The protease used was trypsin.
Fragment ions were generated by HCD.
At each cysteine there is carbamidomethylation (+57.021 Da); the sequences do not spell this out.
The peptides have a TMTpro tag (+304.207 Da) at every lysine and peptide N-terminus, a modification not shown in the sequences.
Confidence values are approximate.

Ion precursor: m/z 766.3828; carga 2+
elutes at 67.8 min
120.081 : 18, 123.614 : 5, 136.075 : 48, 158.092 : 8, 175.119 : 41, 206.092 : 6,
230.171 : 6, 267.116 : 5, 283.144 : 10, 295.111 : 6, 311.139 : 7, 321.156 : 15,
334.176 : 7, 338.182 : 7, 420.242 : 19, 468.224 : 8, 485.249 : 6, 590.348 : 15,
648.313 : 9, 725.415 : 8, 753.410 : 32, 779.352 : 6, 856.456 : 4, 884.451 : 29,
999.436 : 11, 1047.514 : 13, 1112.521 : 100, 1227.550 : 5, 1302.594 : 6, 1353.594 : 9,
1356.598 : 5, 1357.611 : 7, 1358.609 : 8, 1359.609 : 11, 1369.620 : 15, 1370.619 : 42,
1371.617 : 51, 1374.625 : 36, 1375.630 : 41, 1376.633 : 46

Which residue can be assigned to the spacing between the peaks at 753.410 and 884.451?
Delta = 131.041; match: methionine (M) (residue mass 131.040).

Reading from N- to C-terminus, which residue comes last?
R, that is, arginine.

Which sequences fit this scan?
DLGYMYFYR
Conf.: confident

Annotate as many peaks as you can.
120.081 (immonium F), 136.075 (immonium Y), 158.092 (y1-NH3), 175.119 (y1), 267.116 (YM-CO internal), 283.144 (YF-CO internal), 295.111 (YM internal), 311.139 (YF internal), 321.156 (y2-NH3), 334.176 (LGY internal), 338.182 (y2), 420.242 (b1), 468.224 (y3-NH3), 485.249 (y3), 590.348 (b3), 648.313 (y4), 725.415 (a4), 753.410 (b4), 779.352 (y5), 856.456 (a5), 884.451 (b5), 999.436 (y7), 1047.514 (b6), 1112.521 (y8)

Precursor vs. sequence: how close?
The deviation from the calculated m/z of 766.3824 is +0.6 ppm.

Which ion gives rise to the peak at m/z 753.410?
That peak, m/z 753.410, is b4: the first 4 residues (DLGY), charge 1+.

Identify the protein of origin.
Ubiquitin carboxyl-terminal hydrolase 13 (USP13, Q92995), residues 851 to 859.